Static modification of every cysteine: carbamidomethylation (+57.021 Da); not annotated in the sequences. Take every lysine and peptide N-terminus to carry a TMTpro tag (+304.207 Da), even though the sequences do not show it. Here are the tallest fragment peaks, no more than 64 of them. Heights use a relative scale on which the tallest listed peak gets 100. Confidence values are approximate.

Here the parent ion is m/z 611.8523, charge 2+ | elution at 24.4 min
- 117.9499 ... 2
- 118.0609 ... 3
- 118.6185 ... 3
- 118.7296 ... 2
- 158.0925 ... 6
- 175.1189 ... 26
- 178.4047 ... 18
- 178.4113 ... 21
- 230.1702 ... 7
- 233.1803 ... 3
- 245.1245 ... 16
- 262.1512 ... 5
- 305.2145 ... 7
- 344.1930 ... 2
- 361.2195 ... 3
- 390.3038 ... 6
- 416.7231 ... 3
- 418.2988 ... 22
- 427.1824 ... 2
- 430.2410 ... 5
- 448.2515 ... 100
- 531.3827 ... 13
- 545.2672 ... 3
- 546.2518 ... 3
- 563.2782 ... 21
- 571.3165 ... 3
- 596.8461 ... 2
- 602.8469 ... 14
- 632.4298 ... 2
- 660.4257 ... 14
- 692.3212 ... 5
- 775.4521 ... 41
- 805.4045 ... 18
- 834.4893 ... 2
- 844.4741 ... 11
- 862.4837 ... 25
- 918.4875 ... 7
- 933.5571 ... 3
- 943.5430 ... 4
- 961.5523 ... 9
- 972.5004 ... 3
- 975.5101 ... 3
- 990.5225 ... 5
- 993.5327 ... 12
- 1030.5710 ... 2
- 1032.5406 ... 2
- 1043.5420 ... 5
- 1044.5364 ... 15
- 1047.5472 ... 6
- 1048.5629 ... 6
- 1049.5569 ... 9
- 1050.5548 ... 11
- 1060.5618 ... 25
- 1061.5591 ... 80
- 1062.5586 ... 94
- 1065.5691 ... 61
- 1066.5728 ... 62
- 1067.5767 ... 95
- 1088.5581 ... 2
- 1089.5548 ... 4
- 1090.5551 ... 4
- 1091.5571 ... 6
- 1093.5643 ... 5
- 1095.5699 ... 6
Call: LLEDSVSR - very high, 99%
PTMs: only the fixed ones; Formula: C46[13C]7H92N12[15N]2O18; Calculated monoisotopic mass: 1221.6890 Da; Matched intensity: 39%; Organism: Homo sapiens; Measured neutral mass: 1221.690 Da; Order taken from the database: none
Annotation: y1-NH3+ 158.0925 | y1+ 175.1189 | y2-NH3+ 245.1245 | y2+ 262.1512 | cleaved tag 305.2145 | y3-NH3+ 344.1930 | y3+ 361.2195 | a1+ 390.3038 | b1+ 418.2988 | y4-H2O+ 430.2410 | y4+ 448.2515 | b2+ 531.3827 | y5-H2O+ 545.2672 | y5-NH3+ 546.2518 | y5+ 563.2782 | precursor-H2O++ 602.8469 | a3+ 632.4298 | b3+ 660.4257 | y6+ 692.3212 | b4+ 775.4521 | y7+ 805.4045 | a5+ 834.4893 | b5-H2O+ 844.4741 | b5+ 862.4837 | a6+ 933.5571 | b6-H2O+ 943.5430 | b6+ 961.5523 | b7-H2O+ 1030.5710

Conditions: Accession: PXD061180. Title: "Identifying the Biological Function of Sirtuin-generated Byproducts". Sample source (organism): Homo sapiens. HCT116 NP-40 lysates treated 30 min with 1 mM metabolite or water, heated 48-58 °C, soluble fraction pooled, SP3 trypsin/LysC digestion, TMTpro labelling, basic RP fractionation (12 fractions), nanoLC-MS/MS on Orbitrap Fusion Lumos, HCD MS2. Conditions of this sample: strain: HCT116; material: cell lysate; extract: soluble fraction after 48-58 °C heat gradient; multiplexed treatments: water control, O-acetyl-ADP-ribose, ADP-ribose, nicotinamide, NAD, AMP (1 mM each). Enzymatic digestion was performed using trypsin. Which instrument and fragmentation? Orbitrap Fusion Lumos and HCD.